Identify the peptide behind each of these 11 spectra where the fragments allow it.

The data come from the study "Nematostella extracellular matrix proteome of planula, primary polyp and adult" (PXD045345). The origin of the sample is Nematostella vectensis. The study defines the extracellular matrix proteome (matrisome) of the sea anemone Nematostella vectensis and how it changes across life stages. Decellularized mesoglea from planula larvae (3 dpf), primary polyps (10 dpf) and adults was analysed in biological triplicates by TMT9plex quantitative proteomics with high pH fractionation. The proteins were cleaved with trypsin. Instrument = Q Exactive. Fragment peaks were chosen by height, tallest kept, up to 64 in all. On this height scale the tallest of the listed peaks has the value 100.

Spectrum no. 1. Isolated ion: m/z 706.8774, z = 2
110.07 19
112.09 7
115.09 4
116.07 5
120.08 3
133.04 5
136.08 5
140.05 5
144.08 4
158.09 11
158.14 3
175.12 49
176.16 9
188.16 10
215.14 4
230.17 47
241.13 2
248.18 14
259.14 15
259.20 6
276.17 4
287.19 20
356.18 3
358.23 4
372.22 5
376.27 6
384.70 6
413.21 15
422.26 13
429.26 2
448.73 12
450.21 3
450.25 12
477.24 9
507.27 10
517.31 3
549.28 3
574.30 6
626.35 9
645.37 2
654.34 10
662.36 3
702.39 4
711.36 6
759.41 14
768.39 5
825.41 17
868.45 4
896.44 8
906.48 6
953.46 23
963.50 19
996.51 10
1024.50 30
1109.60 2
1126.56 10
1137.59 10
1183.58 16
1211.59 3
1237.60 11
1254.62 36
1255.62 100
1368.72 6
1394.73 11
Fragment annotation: y1 175.12, y2 276.17, y5 517.31, y7 645.37, y8 702.39, y9 759.41, y10 906.48, y11 963.50, y12 1126.56, b1 287.19, b2 450.25, b3 507.27, b4 654.34, b5 711.36, b6 768.39, b7 825.41, b8 896.44, b9 953.46, b10 1024.50, b11 1137.59, y1-17 158.09, y2-17 259.14, y3-17 372.22, a1 259.20, a2 422.26, a4 626.35, a8 868.45, a10 996.51, a11 1109.60, internal LT 215.14, Imm-R-17 112.09, Imm-F 120.08, Imm-Y 136.08, intact tag 230.17
Sequences that fit: {"[TMT6plex]-GYGFGGGAGALTR": "99%"}
PTMs: a TMT 6/10/11-plex tag on the N-terminus | Monoisotopic mass: 1411.7411 Da | Matched intensity: 55% | From protein: Cysteine and glycine-rich protein (muscle Lim 1.1, I2G9D6) | Organism: Nematostella vectensis

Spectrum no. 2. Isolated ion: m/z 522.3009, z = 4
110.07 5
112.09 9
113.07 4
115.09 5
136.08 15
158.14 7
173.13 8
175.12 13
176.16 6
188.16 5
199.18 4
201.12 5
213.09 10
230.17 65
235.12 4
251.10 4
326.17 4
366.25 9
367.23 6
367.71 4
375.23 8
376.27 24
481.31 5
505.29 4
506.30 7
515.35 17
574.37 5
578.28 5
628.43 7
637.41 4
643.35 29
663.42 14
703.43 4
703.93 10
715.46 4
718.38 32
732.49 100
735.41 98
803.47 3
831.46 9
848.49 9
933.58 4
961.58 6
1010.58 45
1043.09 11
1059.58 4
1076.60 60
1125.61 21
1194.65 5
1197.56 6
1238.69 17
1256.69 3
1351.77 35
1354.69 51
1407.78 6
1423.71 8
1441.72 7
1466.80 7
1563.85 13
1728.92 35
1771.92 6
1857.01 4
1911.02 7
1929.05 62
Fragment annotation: y1 376.27, y4 732.49, y6 1010.58, y7 1125.61, y8 1238.69, y9 1351.77, y10 1466.80, y11 1563.85, b1 367.23, b4 735.41, b5 848.49, b6 961.58, b7 1076.60, b9 1354.69, b10 1441.72, y2-17 515.35, y3-17 628.43, y4-17 715.46, b2-17 506.30, b4-17 718.38, b5-17 831.46, b7-17 1059.58, b10-18 1423.71, a6 933.58, internal SL-28 173.13, internal SL 201.12, internal PD 213.09, internal PDL 326.17, Imm-H 110.07, Imm-R-17 112.09, Imm-Y 136.08, intact tag 230.17
Sequences that fit: {"[TMT6plex]-HRPDLIDYDSLRK[TMT6plex]": "99%"}
PTMs: a TMT 6/10/11-plex tag on the N-terminus and a TMT 6/10/11-plex tag on K13 | Monoisotopic mass: 2085.1737 Da | Matched intensity: 70% | From protein: Alpha actinin (NEMVEDRAFT_v1g206855, A7S4X0) | Organism: Nematostella vectensis

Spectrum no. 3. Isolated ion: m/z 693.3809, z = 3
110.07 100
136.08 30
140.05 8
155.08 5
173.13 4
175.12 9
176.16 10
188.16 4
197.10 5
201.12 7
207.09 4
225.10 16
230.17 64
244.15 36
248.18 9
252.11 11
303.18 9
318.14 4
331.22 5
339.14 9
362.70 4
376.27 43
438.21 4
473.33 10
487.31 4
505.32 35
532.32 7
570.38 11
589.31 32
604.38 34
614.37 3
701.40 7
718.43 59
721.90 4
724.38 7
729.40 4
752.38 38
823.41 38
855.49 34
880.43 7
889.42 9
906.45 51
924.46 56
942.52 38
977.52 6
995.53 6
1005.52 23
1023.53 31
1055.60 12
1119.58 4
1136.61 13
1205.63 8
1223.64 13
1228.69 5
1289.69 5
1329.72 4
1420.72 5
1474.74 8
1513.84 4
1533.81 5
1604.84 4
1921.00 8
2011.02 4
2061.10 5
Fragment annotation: y1 376.27, y2 505.32, y3 604.38, y4 718.43, y5 855.49, y6 942.52, y7 1055.60, b1 331.22, b4 589.31, b5 752.38, b6 823.41, b7 924.46, b8 1023.53, b9 1136.61, b10 1223.64, b12 1474.74, y2-18 487.31, y4-17 701.40, b7-18 906.45, b8-18 1005.52, b9-17 1119.58, b10-18 1205.63, a5 724.38, a8 995.53, internal TV-28 173.13, internal SH-28 197.10, internal TV 201.12, internal SH-18 207.09, internal SH 225.10, internal HN 252.11, internal SHN 339.14, internal SHNV 438.21, Imm-H 110.07, Imm-Y 136.08, intact tag 230.17
Sequences that fit: {"[TMT6plex]-TSGNYATVISHNVEK[TMT6plex]": "99%"}
PTMs: a TMT 6/10/11-plex tag on the N-terminus and a TMT 6/10/11-plex tag on K15 | Monoisotopic mass: 2077.1210 Da | Matched intensity: 81% | From protein: Large ribosomal subunit protein uL2 (NEMVEDRAFT_v1g234970, A7S5T9) | Organism: Nematostella vectensis

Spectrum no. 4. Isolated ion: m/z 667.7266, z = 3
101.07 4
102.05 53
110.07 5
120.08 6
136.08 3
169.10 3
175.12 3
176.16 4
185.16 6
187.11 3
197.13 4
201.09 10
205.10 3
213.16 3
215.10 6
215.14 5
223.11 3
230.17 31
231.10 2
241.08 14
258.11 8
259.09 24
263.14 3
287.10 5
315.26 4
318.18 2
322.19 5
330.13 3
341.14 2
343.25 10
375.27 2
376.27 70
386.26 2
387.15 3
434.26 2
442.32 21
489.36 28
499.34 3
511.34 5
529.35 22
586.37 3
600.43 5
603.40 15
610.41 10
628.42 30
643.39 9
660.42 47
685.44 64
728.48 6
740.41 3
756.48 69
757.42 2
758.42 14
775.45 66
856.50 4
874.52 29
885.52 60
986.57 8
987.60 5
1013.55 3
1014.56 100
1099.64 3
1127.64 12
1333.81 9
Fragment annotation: y1 376.27, y2 489.36, y3 603.40, y4 660.42, y5 775.45, y6 874.52, y7 987.60, b1 343.25, b2 442.32, b3 529.35, b4 628.42, b5 685.44, b6 756.48, b7 885.52, b8 1014.56, b9 1127.64, y3-17 586.37, y4-17 643.39, y5-17 758.42, y6-18 856.50, b3-18 511.34, b4-18 610.41, a1 315.26, a4 600.43, a6 728.48, a8 986.57, internal VS-18 169.10, internal IV-28 185.16, internal VS 187.11, internal AE 201.09, internal IV 213.16, internal VD 215.10, internal EE-28 231.10, internal EE-18 241.08, internal GAE 258.11, internal EE 259.09, internal DGN 287.10, internal AEE 330.13, internal GAEE 387.15, Imm-E 102.05, intact tag 230.17
Sequences that fit: {"[TMT6plex]-LVSVGAEEIVDGNLK[TMT6plex]": "99%"}
PTMs: a TMT 6/10/11-plex tag on the N-terminus and a TMT 6/10/11-plex tag on K15 | Monoisotopic mass: 2000.1560 Da | Matched intensity: 92% | From protein: Alpha actinin (NEMVEDRAFT_v1g206855, A7S4X0) | Organism: Nematostella vectensis

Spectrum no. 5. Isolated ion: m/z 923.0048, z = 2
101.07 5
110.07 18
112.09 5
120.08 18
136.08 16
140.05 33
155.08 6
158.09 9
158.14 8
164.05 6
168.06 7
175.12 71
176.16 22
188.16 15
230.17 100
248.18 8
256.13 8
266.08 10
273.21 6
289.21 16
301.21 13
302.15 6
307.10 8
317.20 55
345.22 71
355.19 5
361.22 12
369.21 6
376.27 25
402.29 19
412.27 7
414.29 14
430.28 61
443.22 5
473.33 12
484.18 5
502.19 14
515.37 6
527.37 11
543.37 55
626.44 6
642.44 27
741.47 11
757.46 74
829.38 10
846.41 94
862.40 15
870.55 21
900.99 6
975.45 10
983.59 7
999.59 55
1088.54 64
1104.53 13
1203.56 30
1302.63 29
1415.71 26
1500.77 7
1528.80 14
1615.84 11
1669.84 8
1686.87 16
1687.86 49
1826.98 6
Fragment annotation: y1 175.12, y3 345.22, y8 846.41, y9 975.45, y10 1088.54, y11 1203.56, y12 1302.63, y13 1415.71, y14 1528.80, b1 317.20, b2 430.28, b3 543.37, b4 642.44, b5 757.46, b6 870.55, b7 999.59, b12 1500.77, y1-17 158.09, y4-17 443.22, y8-17 829.38, b2-18 412.27, a1 289.21, a2 402.29, a3 515.37, internal PG 155.08, internal PGT 256.13, internal PGTMD 502.19, Imm-R-17 112.09, intact tag 230.17
Sequences that fit: {"[TMT6plex]-SILVDLEPGTMDAVR": "99%"}
PTMs: a TMT 6/10/11-plex tag on the N-terminus | Monoisotopic mass: 1843.9916 Da | Matched intensity: 69% | From protein: Tubulin beta chain (NEMVEDRAFT_v1g196813, A7RGG3) | Organism: Nematostella vectensis

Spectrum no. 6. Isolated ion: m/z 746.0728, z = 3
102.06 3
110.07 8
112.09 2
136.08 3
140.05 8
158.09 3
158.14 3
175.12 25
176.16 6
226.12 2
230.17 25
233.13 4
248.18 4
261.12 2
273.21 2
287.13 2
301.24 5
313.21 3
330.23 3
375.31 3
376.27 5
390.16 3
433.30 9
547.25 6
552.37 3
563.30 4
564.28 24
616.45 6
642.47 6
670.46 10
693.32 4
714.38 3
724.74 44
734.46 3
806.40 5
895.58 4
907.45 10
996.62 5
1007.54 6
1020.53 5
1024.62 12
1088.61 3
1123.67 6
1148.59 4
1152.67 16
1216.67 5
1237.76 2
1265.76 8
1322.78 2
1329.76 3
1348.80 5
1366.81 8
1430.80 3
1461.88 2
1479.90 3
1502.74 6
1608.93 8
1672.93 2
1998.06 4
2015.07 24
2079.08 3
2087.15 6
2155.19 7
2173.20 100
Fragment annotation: y1 175.12, y4 564.28, y5 693.32, y6 806.40, y7 907.45, y8 1020.53, y9 1148.59, y12 1502.74, b2 734.46, b5 1088.61, b6 1216.67, b7 1329.76, b8 1430.80, b10 1672.93, y1-17 158.09, y2-17 287.13, y4-17 547.25, b2-64 670.46, b4-64 895.58, b5-64 1024.62, b6-64 1152.67, b7-64 1265.76, b8-64 1366.81, b9-64 1479.90, b10-64 1608.93, precursor-64^3 724.74, internal EPY 390.16, Imm-E 102.06, Imm-R-17 112.09, Imm-Y 136.08, intact tag 230.17
Sequences that fit: {"[TMT6plex]-M[Oxidation]K[TMT6plex]PQEQLTLEPYER": "99%"}
PTMs: a TMT 6/10/11-plex tag on the N-terminus, oxidation on M1 and a TMT 6/10/11-plex tag on K2 | Monoisotopic mass: 2235.1975 Da | Matched intensity: 50% | From protein: rRNA 2'-O-methyltransferase fibrillarin (NEMVEDRAFT_v1g186929, A7S8G2) | Organism: Nematostella vectensis

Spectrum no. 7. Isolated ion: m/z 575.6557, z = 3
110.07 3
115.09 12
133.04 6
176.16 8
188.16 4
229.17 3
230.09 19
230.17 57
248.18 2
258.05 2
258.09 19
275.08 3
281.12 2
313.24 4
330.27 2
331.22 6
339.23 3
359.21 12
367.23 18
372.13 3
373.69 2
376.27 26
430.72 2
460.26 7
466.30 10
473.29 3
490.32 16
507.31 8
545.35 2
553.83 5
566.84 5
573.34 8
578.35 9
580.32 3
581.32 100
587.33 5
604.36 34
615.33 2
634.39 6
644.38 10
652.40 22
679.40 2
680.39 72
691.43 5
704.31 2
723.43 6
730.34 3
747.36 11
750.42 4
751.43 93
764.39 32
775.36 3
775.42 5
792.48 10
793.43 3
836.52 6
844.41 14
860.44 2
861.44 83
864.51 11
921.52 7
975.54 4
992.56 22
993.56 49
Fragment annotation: y1 376.27, y2 490.32, y3 604.36, y4 764.39, y5 861.44, b1 367.23, b2 466.30, b3 581.32, b4 680.39, b5 751.43, b6 864.51, y2-17 473.29, y3-17 587.33, y4-17 747.36, y5-17 844.41, a1 339.23, a4 652.40, a5 723.43, a6 836.52, internal PC[Carbamidomethyl]-28 230.09, internal PC[Carbamidomethyl] 258.09, internal C[Carbamidomethyl]N 275.08, internal PC[Carbamidomethyl]N 372.13, Imm-H 110.07, Imm-C(cam) 133.04, intact tag 230.17
Sequences that fit: {"[TMT6plex]-HVDVAIPC[Carbamidomethyl]NNK[TMT6plex]": "99%"}
PTMs: a TMT 6/10/11-plex tag on the N-terminus, carbamidomethylation on C8 and a TMT 6/10/11-plex tag on K11 | Monoisotopic mass: 1723.9445 Da | Matched intensity: 73% | From protein: Small ribosomal subunit protein uS2 (v1g198553, A7RKS5) | Organism: Nematostella vectensis

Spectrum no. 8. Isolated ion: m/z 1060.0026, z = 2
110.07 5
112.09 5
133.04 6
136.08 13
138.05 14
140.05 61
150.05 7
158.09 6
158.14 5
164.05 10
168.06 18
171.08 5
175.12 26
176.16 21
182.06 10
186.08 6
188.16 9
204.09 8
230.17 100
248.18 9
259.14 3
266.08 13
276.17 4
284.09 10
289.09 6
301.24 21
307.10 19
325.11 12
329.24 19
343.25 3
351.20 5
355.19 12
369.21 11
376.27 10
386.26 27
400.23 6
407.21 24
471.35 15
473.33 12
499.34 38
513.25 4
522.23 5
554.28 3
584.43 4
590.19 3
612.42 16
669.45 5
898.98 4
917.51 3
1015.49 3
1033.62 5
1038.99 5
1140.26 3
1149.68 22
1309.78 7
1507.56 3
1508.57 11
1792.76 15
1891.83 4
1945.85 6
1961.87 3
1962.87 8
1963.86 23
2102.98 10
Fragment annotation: y1 175.12, y2 276.17, y3 407.21, y4 522.23, y13 1507.56, b1 329.24, b2 386.26, b3 499.34, b4 612.42, b5 669.45, y1-17 158.09, y2-17 259.14, a1 301.24, a3 471.35, a4 584.43, Imm-R-17 112.09, Imm-C(cam) 133.04, Imm-Y 136.08, intact tag 230.17
Sequences that fit: {"[TMT6plex]-VGLIGSC[Carbamidomethyl]TNSSYEDMTR": "99%"}
PTMs: a TMT 6/10/11-plex tag on the N-terminus and carbamidomethylation on C7 | Monoisotopic mass: 2117.9924 Da | Matched intensity: 43% | From protein: aconitate hydratase (NEMVEDRAFT_v1g179073, A7RKR4) | Organism: Nematostella vectensis

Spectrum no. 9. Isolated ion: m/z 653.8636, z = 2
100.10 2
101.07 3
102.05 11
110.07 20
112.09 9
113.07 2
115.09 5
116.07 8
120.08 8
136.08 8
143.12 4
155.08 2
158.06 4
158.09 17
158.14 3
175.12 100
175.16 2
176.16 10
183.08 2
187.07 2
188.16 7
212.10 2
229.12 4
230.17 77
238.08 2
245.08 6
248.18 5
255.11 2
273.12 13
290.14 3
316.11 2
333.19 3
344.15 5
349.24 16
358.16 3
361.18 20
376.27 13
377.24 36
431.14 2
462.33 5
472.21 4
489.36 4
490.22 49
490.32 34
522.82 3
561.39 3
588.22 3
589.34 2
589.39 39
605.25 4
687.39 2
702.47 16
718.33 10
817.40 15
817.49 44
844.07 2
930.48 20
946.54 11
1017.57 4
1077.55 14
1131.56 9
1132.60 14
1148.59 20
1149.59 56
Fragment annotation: y1 175.12, y2 290.14, y3 361.18, y4 490.22, y5 605.25, y6 718.33, y7 817.40, y8 930.48, b1 377.24, b2 490.32, b3 589.39, b4 702.47, b5 817.49, b6 946.54, b7 1017.57, b8 1132.60, y1-17 158.09, y2-17 273.12, y3-17 344.15, y4-18 472.21, y5-17 588.22, a1 349.24, a2 462.33, a3 561.39, internal AD 187.07, internal LD 229.12, internal DE 245.08, internal DEA 316.11, internal LDE 358.16, internal DEAD 431.14, Imm-E 102.05, Imm-R-17 112.09, Imm-F 120.08, intact tag 230.17
Sequences that fit: {"[TMT6plex]-FLVLDEADR": "90%", "[TMT6plex]-FLVIDEADR": "5%"}
PTMs: a TMT 6/10/11-plex tag on the N-terminus | Monoisotopic mass: 1305.7132 Da | Matched intensity: 74%

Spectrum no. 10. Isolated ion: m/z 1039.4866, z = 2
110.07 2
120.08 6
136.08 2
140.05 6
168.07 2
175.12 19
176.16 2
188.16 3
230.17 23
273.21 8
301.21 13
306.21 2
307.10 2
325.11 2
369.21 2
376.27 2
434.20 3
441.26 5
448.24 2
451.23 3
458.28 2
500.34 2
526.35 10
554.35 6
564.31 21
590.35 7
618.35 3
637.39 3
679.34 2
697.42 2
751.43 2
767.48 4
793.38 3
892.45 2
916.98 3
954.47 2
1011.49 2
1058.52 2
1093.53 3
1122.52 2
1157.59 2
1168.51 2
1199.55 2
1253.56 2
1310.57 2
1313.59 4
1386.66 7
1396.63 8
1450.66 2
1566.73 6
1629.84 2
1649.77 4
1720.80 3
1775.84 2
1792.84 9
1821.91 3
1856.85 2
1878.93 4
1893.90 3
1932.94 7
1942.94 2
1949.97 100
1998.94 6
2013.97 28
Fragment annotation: y1 175.12, y3 451.23, y4 564.31, y5 679.34, y6 793.38, y7 892.45, y9 1199.55, y10 1313.59, b1 301.21, b2 448.24, b4 618.35, y3-17 434.20, y11-64 1396.63, y13-64 1566.73, b3-64 441.26, b4-64 554.35, b8-64 1122.52, b8-18 1168.51, b11-64 1450.66, a1 273.21, a4 590.35, Imm-F 120.08, intact tag 230.17
Sequences that fit: {"[TMT6plex]-AM[Oxidation]GIM[Oxidation]NC[Carbamidomethyl]FVNDIFER": "99%"}
PTMs: a TMT 6/10/11-plex tag on the N-terminus, oxidation on M2, oxidation on M5 and carbamidomethylation on C7 | Monoisotopic mass: 2076.9634 Da | Matched intensity: 37%

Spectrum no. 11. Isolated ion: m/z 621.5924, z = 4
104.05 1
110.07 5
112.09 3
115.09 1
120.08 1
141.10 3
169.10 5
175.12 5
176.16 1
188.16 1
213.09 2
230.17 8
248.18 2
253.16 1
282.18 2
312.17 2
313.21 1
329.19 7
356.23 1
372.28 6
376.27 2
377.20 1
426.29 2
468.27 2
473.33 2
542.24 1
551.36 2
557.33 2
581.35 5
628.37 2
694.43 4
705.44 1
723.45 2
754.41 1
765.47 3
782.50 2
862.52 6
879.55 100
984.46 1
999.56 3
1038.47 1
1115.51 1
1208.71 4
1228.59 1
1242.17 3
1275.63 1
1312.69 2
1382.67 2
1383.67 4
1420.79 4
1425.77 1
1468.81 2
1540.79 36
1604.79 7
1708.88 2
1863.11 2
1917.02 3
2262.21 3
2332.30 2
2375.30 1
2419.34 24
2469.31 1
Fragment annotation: y1 175.12, y3 329.19, y6^2 356.23, y7 782.50, y8 879.55, y11 1208.71, y13 1420.79, b1 377.20, b9 1275.63, b12 1604.79, y3-17 312.17, y4-17 468.27, y5-17 581.35, y6-17 694.43, y7-17 765.47, y8-17 862.52, b2-64 426.29, b3-64 557.33, b4-64 628.37, b7-64 999.56, b10-64 1312.69, b11-64 1425.77, b12-64 1540.79, b14-64 1708.88, precursor^2 1242.17, internal PA-28 141.10, internal PA 169.10, internal PD 213.09, internal PAL 282.18, internal PDTLD 542.24, internal PALLR 551.36, Imm-M 104.05, Imm-R-17 112.09, intact tag 230.17
Sequences that fit: {"[TMT6plex]-M[Oxidation]IMATNRPDTLDPALLRPGR": "80%", "[TMT6plex]-MIM[Oxidation]ATNRPDTLDPALLRPGR": "5%"}
From protein: AAA+ ATPase domain-containing protein (NEMVEDRAFT_v1g215693, A7SQ60) | Organism: Nematostella vectensis